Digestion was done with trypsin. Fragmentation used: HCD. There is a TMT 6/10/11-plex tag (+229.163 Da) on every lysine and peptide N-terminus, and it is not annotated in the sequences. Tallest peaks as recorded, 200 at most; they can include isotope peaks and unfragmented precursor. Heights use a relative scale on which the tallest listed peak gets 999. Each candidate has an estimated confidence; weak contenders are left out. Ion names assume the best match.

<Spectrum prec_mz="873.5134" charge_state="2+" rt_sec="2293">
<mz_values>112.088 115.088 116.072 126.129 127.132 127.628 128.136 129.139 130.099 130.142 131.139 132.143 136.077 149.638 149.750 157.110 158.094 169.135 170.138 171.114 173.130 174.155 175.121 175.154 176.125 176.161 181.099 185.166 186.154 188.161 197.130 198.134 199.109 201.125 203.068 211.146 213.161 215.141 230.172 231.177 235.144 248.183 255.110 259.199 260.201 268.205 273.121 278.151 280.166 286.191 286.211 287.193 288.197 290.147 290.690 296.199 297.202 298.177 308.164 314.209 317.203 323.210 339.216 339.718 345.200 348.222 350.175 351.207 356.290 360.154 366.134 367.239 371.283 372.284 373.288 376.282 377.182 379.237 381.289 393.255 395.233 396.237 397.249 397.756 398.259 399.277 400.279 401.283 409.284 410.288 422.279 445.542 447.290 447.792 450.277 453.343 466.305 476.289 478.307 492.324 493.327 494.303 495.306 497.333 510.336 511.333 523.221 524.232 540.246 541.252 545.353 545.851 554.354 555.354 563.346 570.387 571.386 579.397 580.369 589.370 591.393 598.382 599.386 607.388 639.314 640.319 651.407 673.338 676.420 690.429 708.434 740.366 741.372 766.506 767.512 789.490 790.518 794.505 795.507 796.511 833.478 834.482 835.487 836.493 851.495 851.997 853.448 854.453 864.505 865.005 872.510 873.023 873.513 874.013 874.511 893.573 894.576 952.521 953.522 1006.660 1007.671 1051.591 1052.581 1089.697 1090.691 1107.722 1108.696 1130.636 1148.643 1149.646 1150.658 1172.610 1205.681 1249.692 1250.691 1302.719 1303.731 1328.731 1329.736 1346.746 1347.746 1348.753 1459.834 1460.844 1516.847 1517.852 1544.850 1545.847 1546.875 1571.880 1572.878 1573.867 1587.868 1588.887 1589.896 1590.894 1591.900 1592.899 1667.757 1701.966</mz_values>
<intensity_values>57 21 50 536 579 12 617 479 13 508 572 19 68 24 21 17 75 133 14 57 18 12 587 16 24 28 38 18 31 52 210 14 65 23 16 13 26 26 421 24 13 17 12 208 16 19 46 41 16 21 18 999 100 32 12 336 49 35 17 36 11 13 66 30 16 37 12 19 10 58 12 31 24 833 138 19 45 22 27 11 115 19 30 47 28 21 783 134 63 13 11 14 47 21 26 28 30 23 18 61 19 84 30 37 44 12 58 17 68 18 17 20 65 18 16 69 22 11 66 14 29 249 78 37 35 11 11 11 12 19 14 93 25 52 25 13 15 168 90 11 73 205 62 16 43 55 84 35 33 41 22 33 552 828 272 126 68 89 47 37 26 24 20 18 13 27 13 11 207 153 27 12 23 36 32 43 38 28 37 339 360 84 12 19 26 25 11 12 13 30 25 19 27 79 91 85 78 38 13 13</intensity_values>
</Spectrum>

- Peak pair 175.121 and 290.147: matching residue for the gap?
  Spacing 115.026 -> aspartate (D), residue mass 115.027.

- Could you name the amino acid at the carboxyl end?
  Arginine, i.e. R.

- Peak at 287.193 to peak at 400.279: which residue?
  The residue mass of leucine or isoleucine (L/I) is 113.084, which matches the gap of 113.086.

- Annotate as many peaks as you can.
  175.12 = y1 +R, 290.15 = y2 +D, 377.18 = y3 +S, 540.25 = y4 +Y, 639.31 = y5 +V, 740.37 = y6 +T, 853.45 = y7 +I, 952.52 = y8 +V, 1051.59 = y9 +V, 1148.64 = y10 +P, 1249.69 = y11 +T, 1346.75 = y12 +P, 1459.83 = y13 +L, 287.19 = b1 +G, 400.28 = b2 +L, 497.33 = b3 +P, 598.38 = b4 +T, 794.51 = b6 +PV, 893.57 = b7 +V, 1006.66 = b8 +I, 157.11 = y1-H2O, 158.09 = y1-NH3, 273.12 = y2-NH3, 360.15 = y3-NH3, 523.22 = y4-NH3, 1130.64 = y10-H2O, 1328.73 = y12-H2O, 580.37 = b4-H2O, 1089.70 = b9-H2O, 259.20 = a1, 372.28 = a2, 570.39 = a4, 766.51 = a6, 864.51 = precursor-H2O^2, 865.01 = precursor-NH3^2, 873.51 = precursor^2, 169.14 = internal-PV-CO, 171.11 = internal-PT-CO, 173.13 = internal-TV-CO, 181.10 = internal-PT-H2O, 185.17 = internal-VI-CO, 197.13 = internal-PV, 199.11 = internal-PT, 201.13 = internal-TV, 203.07 = internal-SD, 211.15 = internal-LP, 213.16 = internal-VI, 215.14 = internal-IT, 280.17 = internal-TPV-H2O, 296.20 = internal-PVV, 298.18 = internal-TPV, 314.21 = internal-VIT, 350.18 = internal-VYS, 366.13 = internal-YSD, 395.23 = internal-PTPV, 397.25 = internal-TPVV, 409.28 = internal-PVVI, 494.30 = internal-PTPVV, 510.34 = internal-PVVIT, 607.39 = internal-PTPVVI, 112.09 = immonium R-NH3, 136.08 = immonium Y, 230.17 = whole tag, 126.13 = reporter, 127.13 = reporter, 128.14 = reporter, 129.14 = reporter, 130.14 = reporter, 131.14 = reporter, 132.14 = reporter iso1, 170.14 = internal-PV-CO iso1, 176.13 = y1 iso1, 198.13 = internal-PV iso1, 231.18 = whole tag iso1, 260.20 = a1 iso1, 288.20 = b1 iso1, 297.20 = internal-PVV iso1, 373.29 = a2 iso1, 396.24 = internal-PTPV iso1, 401.28 = b2 iso1, 410.29 = internal-PVVI iso1, 495.31 = internal-PTPVV iso1, 541.25 = y4 iso1, 571.39 = a4 iso1, 599.39 = b4 iso1, 640.32 = y5 iso1, 741.37 = y6 iso1, 767.51 = a6 iso1, 795.51 = b6 iso1, 796.51 = b6 iso2, 854.45 = y7 iso1, 874.01 = precursor^2 iso1, 874.51 = precursor^2 iso2, 894.58 = b7 iso1, 953.52 = y8 iso1, 1007.67 = b8 iso1, 1090.69 = b9-H2O iso1, 1149.65 = y10 iso1, 1150.66 = y10 iso2, 1250.69 = y11 iso1, 1329.74 = y12-H2O iso1, 1347.75 = y12 iso1, 1348.75 = y12 iso2, 1460.84 = y13 iso1

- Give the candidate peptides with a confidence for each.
  GLPTPVVITVYSDR, 99%

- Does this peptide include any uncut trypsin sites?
  No, none.

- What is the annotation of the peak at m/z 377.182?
  m/z 377.182 is due to y3, that is, the last 3 residues (SDR), charge 1+.

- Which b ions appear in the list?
  b1, b2, b3, b4, b6, b7 and b8.

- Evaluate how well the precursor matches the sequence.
  The calculated m/z equals 873.5036; accordingly, the error equals +11.2 ppm.